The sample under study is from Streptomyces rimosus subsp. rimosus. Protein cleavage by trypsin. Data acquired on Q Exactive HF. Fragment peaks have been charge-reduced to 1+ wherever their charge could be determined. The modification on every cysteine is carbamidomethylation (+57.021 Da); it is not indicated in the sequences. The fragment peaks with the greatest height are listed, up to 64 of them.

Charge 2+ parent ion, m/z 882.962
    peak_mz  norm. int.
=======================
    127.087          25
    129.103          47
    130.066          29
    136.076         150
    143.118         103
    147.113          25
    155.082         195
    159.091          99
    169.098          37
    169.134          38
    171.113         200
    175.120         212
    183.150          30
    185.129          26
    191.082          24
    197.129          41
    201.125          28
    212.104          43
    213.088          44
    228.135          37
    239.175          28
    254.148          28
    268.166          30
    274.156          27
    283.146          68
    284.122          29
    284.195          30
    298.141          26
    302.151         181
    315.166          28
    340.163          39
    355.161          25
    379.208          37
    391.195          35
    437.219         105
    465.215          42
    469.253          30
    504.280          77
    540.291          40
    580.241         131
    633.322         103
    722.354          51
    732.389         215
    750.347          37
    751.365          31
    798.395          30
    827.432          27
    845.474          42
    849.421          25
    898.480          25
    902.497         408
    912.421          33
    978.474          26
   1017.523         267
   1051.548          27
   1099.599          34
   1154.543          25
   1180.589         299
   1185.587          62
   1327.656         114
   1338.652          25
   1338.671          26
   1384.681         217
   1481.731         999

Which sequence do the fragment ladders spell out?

The precursor ion at m/z 882.962 carries charge 2+, so its neutral mass is 1763.909 Da.

y ladder, starting at 19.018 for water plus a proton, read from the C-terminus:
y1 175.120: +156.102 = R
y3 391.195: +216.075 = a mass that would fit D + T, or E + S
y4 504.280: +113.085 = L/I
y5 633.322: +129.042 = E
y6 732.389: +99.067 = V
y7 845.474: +113.085 = L/I
y8 902.497: +57.023 = G
y9 1017.523: +115.026 = D
y10 1180.589: +163.066 = Y
y11 1327.656: +147.067 = F
y12 1384.681: +57.025 = G
y13 1481.731: +97.050 = P
End of the y ladder to MH+: 283.19 = an unread stretch

Reading from the N-terminal end, the b series starts at a proton (1.007):
b2 171.113: +170.106 = a mass that would fit A + V, or G + L/I
b3 284.195: +113.082 = L/I

What the steps support is [gap 170.106]LPGFYDGLVEL[gap 216.075]R; they leave the rest open. Leu and Ile weigh the same, so both are written L.

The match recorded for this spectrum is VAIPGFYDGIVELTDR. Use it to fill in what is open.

VA accounts for the 170.106 gap (calc. 170.106).
TD accounts for the 216.075 gap (calc. 216.075).
Whole peptide: calculated 1763.909 Da, measured 1763.909.

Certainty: very high
What each peak is:
ion	m/z
y1	175.120
y3	391.195
y4	504.280
y5	633.322
y6	732.389
y7	845.474
y8	902.497
y9	1017.523
y10	1180.589
y11	1327.656
y12	1384.681
y13	1481.731
b2	171.113
b3	284.195
a2	143.118
int(PG-CO)	127.087
int(PG)	155.082
int(AI)	185.129
int(IPG)	268.166
int(PGF)	302.151
int(PGFY)	465.215
int(PGFYD)	580.241
imm. Y	136.076